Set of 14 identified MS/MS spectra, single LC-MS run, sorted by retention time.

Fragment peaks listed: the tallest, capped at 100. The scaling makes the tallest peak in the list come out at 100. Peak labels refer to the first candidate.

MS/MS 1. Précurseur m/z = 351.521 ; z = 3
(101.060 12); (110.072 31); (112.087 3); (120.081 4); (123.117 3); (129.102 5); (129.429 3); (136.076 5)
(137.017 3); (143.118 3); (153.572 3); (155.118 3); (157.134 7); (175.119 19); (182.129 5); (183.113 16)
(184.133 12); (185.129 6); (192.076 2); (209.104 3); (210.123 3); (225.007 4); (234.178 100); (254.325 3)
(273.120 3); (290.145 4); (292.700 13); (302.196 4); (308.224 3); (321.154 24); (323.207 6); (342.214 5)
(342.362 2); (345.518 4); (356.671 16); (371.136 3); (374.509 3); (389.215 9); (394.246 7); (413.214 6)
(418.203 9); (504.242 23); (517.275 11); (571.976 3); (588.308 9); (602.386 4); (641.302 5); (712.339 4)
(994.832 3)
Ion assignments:
175.119 → y1
290.145 → y2
389.215 → y3
504.242 → y4
641.302 → y5
321.154 → y5²⁺
712.339 → y6
356.671 → y6²⁺
413.214 → y7²⁺
273.120 → y2-NH3
210.123 → b2-H2O
323.207 → b3-H2O
394.246 → b4-H2O
345.518 → parent-H2O³⁺
110.072 → imm H
112.087 → imm R-NH3
Rank 1: QVLAHDVDR
Match confidence: 0.99
Could also be: none found
PTMs: none | Share of listed intensity explained: 38% | Source protein: Trehalose-6-phosphate synthase (otsA, P9WN11) | Protein positions: 474-482

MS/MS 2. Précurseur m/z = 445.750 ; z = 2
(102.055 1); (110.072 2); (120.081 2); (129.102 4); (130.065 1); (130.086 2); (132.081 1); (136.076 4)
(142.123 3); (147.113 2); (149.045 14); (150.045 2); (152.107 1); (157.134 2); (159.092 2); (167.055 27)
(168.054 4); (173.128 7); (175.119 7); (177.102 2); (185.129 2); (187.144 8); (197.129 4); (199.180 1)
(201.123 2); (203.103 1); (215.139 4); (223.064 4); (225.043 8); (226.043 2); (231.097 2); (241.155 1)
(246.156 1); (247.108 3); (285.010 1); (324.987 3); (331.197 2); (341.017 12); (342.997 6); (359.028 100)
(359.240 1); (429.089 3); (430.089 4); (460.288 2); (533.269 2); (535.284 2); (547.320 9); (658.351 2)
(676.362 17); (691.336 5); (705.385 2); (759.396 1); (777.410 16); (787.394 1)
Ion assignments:
175.119 → y1
246.156 → y2
359.240 → y3
460.288 → y4
547.320 → y5
676.362 → y6
777.410 → y7
215.139 → b2
658.351 → y6-H2O
759.396 → y7-H2O
197.129 → b2-H2O
187.144 → a2
102.055 → imm E
Rank 1: ITESTIAR
Match confidence: 0.99
Could also be: none found
PTMs: none | Share of listed intensity explained: 23% | Source protein: Decaprenyl diphosphate synthase (uppS, P9WFF7) | Protein positions: 222-229

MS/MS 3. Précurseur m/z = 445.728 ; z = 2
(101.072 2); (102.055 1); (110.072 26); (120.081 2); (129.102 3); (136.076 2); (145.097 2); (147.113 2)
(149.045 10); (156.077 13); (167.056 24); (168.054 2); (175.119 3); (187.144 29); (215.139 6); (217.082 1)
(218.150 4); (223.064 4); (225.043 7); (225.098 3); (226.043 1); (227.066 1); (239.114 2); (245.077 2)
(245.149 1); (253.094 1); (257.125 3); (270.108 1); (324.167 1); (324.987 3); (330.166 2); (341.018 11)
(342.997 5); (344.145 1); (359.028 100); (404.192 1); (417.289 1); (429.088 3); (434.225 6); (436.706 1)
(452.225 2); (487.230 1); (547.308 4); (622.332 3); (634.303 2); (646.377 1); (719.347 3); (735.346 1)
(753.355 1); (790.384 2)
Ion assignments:
147.113 → y1
218.150 → y2
434.225 → y4
547.308 → y5
646.377 → y6
245.077 → b2
344.145 → b3
129.102 → y1-H2O
330.166 → y3-NH3
227.066 → b2-H2O
102.055 → a1
217.082 → a2
Rank 1: EDVISEAK
Match confidence: 0.90
Could also be: none found
PTMs: none | Share of listed intensity explained: 9% | Source protein: Uncharacterized protein Rv1339 (Rv1339, P9WGC1) | Protein positions: 244-251

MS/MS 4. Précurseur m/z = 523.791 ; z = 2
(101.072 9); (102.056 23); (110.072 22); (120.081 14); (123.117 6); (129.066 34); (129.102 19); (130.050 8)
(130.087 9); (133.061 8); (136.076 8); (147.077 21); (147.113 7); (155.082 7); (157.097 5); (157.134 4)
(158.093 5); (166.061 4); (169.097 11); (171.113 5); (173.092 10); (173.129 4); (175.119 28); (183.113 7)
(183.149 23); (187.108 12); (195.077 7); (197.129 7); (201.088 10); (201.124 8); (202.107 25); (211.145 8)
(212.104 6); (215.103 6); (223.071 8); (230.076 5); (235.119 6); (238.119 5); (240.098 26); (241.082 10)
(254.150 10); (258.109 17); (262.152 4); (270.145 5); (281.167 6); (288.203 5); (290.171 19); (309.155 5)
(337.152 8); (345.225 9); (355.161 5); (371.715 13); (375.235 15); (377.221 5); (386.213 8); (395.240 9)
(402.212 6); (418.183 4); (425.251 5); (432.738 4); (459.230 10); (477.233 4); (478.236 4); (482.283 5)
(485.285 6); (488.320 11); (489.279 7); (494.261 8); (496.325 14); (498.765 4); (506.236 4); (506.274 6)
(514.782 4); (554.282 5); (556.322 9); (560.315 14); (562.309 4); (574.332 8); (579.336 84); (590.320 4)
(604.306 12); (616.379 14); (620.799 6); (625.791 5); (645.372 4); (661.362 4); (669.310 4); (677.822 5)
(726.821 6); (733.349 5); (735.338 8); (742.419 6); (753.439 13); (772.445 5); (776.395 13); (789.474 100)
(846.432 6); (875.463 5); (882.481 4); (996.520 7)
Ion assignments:
175.119 → y1
288.203 → y2
345.225 → y3
482.283 → y4
579.336 → y5
290.171 → y5²⁺
789.474 → y7
395.240 → y7²⁺
258.109 → b2
355.161 → b3
158.093 → y1-NH3
562.309 → y5-NH3
772.445 → y7-NH3
240.098 → b2-H2O
241.082 → b2-NH3
337.152 → b3-H2O
102.056 → a1
514.782 → parent-H2O²⁺
101.072 → imm Q
110.072 → imm H
Rank 1: EQPLPHGLR
Match confidence: 0.99
Could also be: none found
PTMs: none | Share of listed intensity explained: 37%

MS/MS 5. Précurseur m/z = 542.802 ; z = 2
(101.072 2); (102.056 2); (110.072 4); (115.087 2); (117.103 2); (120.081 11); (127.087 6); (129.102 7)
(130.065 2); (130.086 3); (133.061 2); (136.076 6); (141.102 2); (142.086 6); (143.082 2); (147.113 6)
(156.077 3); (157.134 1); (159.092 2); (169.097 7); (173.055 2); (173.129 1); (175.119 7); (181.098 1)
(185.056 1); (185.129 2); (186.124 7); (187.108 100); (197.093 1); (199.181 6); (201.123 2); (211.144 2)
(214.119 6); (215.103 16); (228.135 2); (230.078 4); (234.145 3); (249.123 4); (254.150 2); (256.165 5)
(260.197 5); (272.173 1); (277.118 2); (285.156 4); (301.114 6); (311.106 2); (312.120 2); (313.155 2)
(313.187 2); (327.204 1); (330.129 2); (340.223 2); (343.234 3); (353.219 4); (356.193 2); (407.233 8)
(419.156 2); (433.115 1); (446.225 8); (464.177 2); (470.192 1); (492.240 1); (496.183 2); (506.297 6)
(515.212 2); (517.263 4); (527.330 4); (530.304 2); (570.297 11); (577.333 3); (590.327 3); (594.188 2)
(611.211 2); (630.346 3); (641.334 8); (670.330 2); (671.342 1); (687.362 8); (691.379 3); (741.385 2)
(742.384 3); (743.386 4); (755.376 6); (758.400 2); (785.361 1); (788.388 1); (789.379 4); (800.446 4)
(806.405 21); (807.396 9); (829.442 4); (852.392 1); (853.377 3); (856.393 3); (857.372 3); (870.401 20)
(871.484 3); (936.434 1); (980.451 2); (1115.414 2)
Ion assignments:
147.113 → y1
234.145 → y2
446.225 → y4
517.263 → y5
630.346 → y6
758.400 → y7
829.442 → y8
143.082 → b2
256.165 → b3
327.204 → b4
129.102 → y1-H2O
130.086 → y1-NH3
741.385 → y7-NH3
115.087 → a2
101.072 → imm Q
Rank 1: AALAQLAPDSK
Match confidence: 0.90
Could also be: none found
PTMs: none | Share of listed intensity explained: 11% | Source protein: Possible exported protein (Rv3483c, I6X7F2) | Protein positions: 96-106
Probably co-isolated: DVDNAYM[+15.9949]IK/2 at m/z 542.75, with b2 215.103, y2 260.197, b3 330.129, y3 407.233, b5 515.212, y4 570.297, y5 641.334, y6 755.376, y7 870.401

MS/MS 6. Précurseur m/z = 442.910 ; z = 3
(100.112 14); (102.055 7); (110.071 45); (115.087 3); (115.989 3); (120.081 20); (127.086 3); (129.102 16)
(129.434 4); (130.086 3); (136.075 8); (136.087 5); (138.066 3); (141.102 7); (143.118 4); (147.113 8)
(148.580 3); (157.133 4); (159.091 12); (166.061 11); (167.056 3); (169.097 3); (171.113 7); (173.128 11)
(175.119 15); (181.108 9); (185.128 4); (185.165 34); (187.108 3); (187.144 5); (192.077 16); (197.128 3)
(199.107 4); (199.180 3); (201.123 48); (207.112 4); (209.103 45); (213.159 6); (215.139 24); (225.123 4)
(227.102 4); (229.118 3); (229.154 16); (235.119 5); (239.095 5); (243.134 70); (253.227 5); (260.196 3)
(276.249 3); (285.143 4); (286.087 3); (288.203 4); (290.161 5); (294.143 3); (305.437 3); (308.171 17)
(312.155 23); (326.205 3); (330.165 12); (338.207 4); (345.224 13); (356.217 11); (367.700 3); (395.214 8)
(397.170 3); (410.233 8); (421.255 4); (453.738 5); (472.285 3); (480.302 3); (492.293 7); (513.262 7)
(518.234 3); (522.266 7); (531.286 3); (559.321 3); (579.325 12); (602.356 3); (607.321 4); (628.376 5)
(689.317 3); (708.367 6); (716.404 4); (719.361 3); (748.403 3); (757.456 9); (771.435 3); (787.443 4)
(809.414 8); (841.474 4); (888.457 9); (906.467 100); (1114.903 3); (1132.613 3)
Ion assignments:
175.119 → y1
288.203 → y2
345.224 → y3
492.293 → y4
579.325 → y5
708.367 → y6
809.414 → y7
906.467 → y8
453.738 → y8²⁺
522.266 → y9²⁺
607.321 → y11²⁺
213.159 → b2
421.255 → b4
748.403 → b7
888.457 → y8-H2O
513.262 → y9-H2O²⁺
185.165 → a2
308.171 → int VAH
102.055 → imm E
110.071 → imm H
120.081 → imm F
Rank 1: LVAHPTESFGLR
Match confidence: 0.99
Could also be: none found
PTMs: none | Share of listed intensity explained: 37% | Source protein: Uncharacterized protein Rv1339 (Rv1339, P9WGC1) | Protein positions: 155-166

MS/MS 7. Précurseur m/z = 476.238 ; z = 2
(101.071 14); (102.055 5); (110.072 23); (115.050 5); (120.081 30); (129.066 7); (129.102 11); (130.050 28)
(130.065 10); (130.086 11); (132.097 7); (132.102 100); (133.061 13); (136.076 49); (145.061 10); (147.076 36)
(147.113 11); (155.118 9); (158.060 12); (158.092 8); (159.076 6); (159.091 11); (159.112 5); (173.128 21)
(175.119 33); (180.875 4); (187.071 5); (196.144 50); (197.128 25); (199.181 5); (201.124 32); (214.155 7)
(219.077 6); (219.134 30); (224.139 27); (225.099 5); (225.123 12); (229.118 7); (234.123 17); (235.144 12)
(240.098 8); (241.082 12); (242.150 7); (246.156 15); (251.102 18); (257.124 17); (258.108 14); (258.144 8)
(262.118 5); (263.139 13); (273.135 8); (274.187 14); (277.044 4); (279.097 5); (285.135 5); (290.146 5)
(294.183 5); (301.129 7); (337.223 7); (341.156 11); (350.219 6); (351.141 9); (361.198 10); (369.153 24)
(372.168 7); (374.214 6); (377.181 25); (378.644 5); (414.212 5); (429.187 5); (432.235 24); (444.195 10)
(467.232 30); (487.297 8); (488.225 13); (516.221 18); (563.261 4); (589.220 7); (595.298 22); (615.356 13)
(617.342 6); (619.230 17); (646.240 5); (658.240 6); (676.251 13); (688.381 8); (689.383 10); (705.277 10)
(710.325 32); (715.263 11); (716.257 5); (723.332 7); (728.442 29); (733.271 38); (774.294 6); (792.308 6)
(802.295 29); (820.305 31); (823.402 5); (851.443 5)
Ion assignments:
175.119 → y1
246.156 → y2
432.235 → y3
595.298 → y4
710.325 → y5
823.402 → y6
242.150 → b2
158.092 → y1-NH3
224.139 → b2-H2O
225.123 → b2-NH3
101.071 → a1
214.155 → a2
467.232 → parent-H2O²⁺
136.076 → imm Y
159.091 → imm W
Rank 1: QLDYWAR
Match confidence: 0.99
Could also be: none found
PTMs: none | Share of listed intensity explained: 20% | Source protein: Uncharacterized HTH-type transcriptional regulator Rv1830 (Rv1830, P9WME5) | Protein positions: 80-86

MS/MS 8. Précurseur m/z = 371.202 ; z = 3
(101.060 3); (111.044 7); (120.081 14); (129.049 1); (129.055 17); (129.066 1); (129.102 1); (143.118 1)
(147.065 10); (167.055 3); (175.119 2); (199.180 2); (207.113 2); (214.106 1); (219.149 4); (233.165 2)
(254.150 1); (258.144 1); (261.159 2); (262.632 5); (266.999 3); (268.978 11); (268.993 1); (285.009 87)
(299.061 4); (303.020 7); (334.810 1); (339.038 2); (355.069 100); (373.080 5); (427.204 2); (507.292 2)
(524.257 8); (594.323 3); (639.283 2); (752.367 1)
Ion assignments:
175.119 → y1
427.204 → y3
214.106 → y3²⁺
524.257 → y4
262.632 → y4²⁺
639.283 → y5
752.367 → y6
219.149 → a2
120.081 → imm F
Rank 1: VFLIDPHDR
Match confidence: 0.90
Could also be: none found
PTMs: none | Share of listed intensity explained: 12% | Source protein: Possible transmembrane protein (Rv1888c, O07744) | Protein positions: 145-153

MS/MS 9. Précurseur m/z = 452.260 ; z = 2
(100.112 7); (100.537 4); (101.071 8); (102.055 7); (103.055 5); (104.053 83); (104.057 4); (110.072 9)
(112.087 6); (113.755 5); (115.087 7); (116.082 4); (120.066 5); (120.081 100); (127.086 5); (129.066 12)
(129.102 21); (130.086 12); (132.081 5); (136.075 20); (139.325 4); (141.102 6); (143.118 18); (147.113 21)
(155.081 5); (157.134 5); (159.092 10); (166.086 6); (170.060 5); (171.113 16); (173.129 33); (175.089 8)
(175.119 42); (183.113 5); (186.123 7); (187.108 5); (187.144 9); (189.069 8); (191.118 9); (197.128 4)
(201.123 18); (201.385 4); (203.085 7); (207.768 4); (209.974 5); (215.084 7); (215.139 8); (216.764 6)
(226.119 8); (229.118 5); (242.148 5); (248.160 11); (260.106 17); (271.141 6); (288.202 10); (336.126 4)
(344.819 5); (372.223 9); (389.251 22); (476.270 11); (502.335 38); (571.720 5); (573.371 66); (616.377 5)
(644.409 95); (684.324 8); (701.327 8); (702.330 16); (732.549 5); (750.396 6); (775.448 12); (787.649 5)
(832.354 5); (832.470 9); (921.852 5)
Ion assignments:
175.119 → y1
288.202 → y2
389.251 → y3
502.335 → y4
573.371 → y5
644.409 → y6
775.448 → y7
832.470 → y8
129.066 → b2
260.106 → b3
372.223 → y3-NH3
101.071 → a2
175.089 → int MA-CO
187.144 → int IT-CO
189.069 → int GM
197.128 → int IT-H2O
203.085 → int MA
215.139 → int IT
104.053 → imm M
112.087 → imm R-NH3
Rank 1: AGMAAITLR
Match confidence: 0.99
Could also be: none found
PTMs: none | Share of listed intensity explained: 46% | Source protein: Medium/long-chain-fatty-acid--CoA ligase FadD6 (fadD6, O05307) | Protein positions: 501-509

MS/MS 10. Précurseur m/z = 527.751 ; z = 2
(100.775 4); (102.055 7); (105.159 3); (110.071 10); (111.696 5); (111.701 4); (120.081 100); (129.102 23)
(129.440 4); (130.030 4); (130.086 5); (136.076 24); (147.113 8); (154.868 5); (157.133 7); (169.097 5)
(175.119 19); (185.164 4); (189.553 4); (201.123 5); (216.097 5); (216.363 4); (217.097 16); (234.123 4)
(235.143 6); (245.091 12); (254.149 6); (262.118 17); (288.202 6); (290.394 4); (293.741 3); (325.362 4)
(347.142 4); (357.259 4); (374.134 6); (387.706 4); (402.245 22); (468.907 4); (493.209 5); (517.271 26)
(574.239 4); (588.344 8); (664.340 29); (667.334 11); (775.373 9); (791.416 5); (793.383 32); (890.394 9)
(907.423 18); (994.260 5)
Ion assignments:
175.119 → y1
288.202 → y2
402.245 → y3
517.271 → y4
664.340 → y5
793.383 → y6
907.423 → y7
262.118 → b2
775.373 → y6-H2O
890.394 → y7-NH3
245.091 → b2-NH3
374.134 → b3-NH3
234.123 → a2
102.055 → imm E
120.081 → imm F
Rank 1: FNEFDNLR
Match confidence: 0.99
Could also be: none found
PTMs: none | Share of listed intensity explained: 58% | Source protein: Proteasome subunit alpha (prcA, P9WHU1) | Protein positions: 68-75

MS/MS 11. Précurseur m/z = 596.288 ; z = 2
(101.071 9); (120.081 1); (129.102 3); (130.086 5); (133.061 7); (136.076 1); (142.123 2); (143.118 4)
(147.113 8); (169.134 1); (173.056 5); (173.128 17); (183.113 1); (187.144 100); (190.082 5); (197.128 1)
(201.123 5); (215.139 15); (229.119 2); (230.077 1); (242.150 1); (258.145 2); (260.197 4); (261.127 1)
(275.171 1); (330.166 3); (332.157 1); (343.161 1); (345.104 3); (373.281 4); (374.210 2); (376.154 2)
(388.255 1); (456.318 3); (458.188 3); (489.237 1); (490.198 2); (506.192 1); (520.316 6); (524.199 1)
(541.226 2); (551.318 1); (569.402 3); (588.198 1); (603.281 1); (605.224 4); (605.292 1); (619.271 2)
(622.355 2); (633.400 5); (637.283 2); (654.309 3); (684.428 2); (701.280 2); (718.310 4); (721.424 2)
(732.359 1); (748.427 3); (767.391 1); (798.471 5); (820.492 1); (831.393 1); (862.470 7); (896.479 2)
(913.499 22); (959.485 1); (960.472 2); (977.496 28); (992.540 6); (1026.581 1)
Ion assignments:
133.061 → y1
190.082 → y2
332.157 → y4
506.192 → b5
619.271 → b6
732.359 → b7
173.056 → y2-NH3
101.071 → imm Q
Rank 1: ASAM[+15.9949]ELLQAAGN
Match confidence: 0.90
Could also be: none found
PTMs: oxidation on M4 | Share of listed intensity explained: 9% | Source protein: Low molecular weight antigen MTB12 (mtb12, P9WIN7) | Protein positions: 157-168

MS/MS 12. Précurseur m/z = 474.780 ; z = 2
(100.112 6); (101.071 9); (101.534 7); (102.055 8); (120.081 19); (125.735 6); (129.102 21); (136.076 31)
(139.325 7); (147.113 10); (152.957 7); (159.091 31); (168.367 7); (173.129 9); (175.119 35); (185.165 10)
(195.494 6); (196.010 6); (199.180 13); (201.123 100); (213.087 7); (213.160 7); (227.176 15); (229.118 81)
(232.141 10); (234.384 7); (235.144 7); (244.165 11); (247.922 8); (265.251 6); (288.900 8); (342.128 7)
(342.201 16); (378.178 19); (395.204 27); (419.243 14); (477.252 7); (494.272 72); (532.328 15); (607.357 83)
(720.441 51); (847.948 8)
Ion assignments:
175.119 → y1
232.141 → y2
395.204 → y3
494.272 → y4
607.357 → y5
720.441 → y6
229.118 → b2
342.201 → b3
378.178 → y3-NH3
201.123 → a2
185.165 → int IV-CO
199.180 → int LL-CO
213.160 → int IV
227.176 → int LL
136.076 → imm Y
Rank 1: DLLIVYGR
Match confidence: 0.99
Could also be: none found
PTMs: none | Share of listed intensity explained: 68%

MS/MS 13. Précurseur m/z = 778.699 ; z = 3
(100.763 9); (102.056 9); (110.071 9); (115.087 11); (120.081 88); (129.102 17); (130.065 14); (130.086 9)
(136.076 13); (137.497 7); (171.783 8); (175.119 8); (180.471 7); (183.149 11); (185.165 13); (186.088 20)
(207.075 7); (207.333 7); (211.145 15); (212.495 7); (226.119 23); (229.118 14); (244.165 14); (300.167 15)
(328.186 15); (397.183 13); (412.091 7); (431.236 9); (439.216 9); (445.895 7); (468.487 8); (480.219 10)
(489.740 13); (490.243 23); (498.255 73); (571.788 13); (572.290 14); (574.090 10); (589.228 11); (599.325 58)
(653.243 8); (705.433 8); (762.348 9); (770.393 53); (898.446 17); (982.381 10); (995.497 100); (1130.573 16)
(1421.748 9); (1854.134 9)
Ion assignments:
175.119 → y1
431.236 → y3
599.325 → y5
300.167 → y5²⁺
770.393 → y7
898.446 → y8
995.497 → y9
498.255 → y9²⁺
571.788 → y10²⁺
186.088 → b2
982.381 → b8
489.740 → y9-NH3²⁺
183.149 → int PL-CO
211.145 → int PL
226.119 → int PQ
229.118 → int DL
397.183 → int PQGN
102.056 → imm E
120.081 → imm F
136.076 → imm Y
572.290 → y10²⁺+i
Rank 1: GQYEDLM[+15.9949]EPLFPQGNPAQQR
Match confidence: 0.90
Could also be: none found
PTMs: oxidation on M7 | Share of listed intensity explained: 66% | Source protein: Secreted protein (Rv1006, O05592) | Protein positions: 58-77

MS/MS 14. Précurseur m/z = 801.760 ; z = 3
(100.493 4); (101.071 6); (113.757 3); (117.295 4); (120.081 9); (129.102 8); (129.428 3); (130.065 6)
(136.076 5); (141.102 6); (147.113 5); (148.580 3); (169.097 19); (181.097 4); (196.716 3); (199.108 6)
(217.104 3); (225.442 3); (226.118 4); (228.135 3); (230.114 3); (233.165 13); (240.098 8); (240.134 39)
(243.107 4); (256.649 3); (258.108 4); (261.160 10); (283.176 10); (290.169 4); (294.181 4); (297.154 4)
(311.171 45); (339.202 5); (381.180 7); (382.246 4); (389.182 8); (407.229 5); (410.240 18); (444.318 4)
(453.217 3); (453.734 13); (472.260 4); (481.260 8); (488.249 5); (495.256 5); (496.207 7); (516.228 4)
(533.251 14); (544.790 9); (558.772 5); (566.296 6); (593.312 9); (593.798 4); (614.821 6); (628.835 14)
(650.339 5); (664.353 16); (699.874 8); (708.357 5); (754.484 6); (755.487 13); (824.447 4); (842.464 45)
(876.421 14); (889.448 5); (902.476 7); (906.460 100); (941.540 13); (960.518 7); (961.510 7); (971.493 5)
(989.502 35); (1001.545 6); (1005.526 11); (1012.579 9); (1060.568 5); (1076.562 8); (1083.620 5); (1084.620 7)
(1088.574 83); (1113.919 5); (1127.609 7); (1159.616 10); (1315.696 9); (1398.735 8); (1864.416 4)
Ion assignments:
147.113 → y1
381.180 → y3
496.207 → y4
708.357 → y6
906.460 → y8
453.734 → y8²⁺
1005.526 → y9
1076.562 → y10
1315.696 → y13
226.118 → b3
876.421 → b9
989.502 → b10
495.256 → b10²⁺
1088.574 → b11
544.790 → b11²⁺
593.312 → b12²⁺
628.835 → b13²⁺
664.353 → b14²⁺
1398.735 → b15
699.874 → b15²⁺
129.102 → y1-H2O
842.464 → y8-CH4SO
971.493 → b10-H2O
101.071 → a2
961.510 → a10
141.102 → int PA-CO
169.097 → int PA
181.097 → int PT-H2O
199.108 → int PT
240.134 → int PAA
311.171 → int PAAA
339.202 → int VPAA
410.240 → int PAAAV
Rank 1: AGPPTVHSEIVPAAAVPTLVDM[+15.9949]SK
Match confidence: 0.99
Could also be: none found
PTMs: oxidation on M22 | Share of listed intensity explained: 65% | Source protein: Universal stress protein Rv2623 (Rv2623, P9WFD7) | Protein positions: 86-109

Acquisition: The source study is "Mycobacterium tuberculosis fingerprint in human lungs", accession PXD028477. Organisms in this study: Homo sapiens and Mycobacterium tuberculosis H37Rv. Sample conditions: material: exhaled breath condensate; extract: total protein, trypsin digest. The proteins were cleaved with trypsin. Acquired on Q Exactive HF-X.